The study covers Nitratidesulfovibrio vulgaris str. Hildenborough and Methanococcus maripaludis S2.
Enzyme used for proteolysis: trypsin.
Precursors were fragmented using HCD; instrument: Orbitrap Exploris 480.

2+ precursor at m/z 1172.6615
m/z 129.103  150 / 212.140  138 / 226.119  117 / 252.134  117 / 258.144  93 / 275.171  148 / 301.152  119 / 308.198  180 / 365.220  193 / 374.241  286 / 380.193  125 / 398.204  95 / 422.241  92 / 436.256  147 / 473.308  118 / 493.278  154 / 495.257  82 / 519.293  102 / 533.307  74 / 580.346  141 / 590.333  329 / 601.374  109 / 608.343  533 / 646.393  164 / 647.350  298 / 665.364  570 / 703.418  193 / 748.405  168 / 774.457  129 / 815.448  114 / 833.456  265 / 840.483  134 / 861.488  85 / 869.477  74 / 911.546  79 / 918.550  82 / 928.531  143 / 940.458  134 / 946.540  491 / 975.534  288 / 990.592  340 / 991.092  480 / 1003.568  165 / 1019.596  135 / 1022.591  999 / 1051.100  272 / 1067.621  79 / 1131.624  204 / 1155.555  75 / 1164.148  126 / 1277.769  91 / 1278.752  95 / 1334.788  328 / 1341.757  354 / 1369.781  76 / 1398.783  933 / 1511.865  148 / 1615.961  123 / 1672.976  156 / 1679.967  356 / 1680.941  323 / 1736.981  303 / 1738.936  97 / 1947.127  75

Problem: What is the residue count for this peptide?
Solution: The peptide is 24 residues long.

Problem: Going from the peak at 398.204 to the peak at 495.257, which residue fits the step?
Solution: Delta = 97.053; match: proline (P) (residue mass 97.053).

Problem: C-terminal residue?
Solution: K = lysine.

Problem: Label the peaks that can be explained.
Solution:
129.103 y1-H2O
226.119 b3-H2O
252.134 internal-GPP
258.144 y2-NH3
275.171 y2
301.152 b4
308.198 internal-PPL
365.220 internal-GPPL
374.241 y3
380.193 b5-H2O
398.204 b5
436.256 internal-PLGPA
473.308 y4
495.257 b6
533.307 internal-PPLGPA
580.346 a7
590.333 b7-H2O
601.374 y5
608.343 b7
647.350 b8-H2O
665.364 b8
748.405 y6
815.448 b10-H2O
833.456 b10
840.483 y16^2+
861.488 y7
918.550 a11
928.531 b11-H2O
946.540 b11
975.534 y8
990.592 y20-CH4SO^2+
991.092 y20-CH4SO^2+ 13C
1003.568 b12
1022.591 y20^2+
1051.100 y21^2+
1067.621 y10-CH4SO
1131.624 y10
1164.148 precursor-NH3^2+
1277.769 y12-CH4SO
1334.788 y13-CH4SO
1341.757 y12
1369.781 b16
1398.783 y13
1511.865 y14
1615.961 y16-CH4SO
1672.976 y17-CH4SO
1679.967 y16
1736.981 y17
1947.127 y19

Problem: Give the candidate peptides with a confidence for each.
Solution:
1) ATAGPPLGPAIGPLGVNIM[+15.9949]QVVQK | 99%

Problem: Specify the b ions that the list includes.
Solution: b4, b5, b6, b7, b8, b10, b11, b12 and b16.

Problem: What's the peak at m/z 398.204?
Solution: That peak, m/z 398.204, is b5: the first 5 residues (ATAGP), charge 1+.

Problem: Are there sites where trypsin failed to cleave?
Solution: No site was missed.

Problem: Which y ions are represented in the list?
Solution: y2, y3, y4, y5, y6, y7, y8, y10, y12, y13, y14, y16, y17, y19, y20 and y21.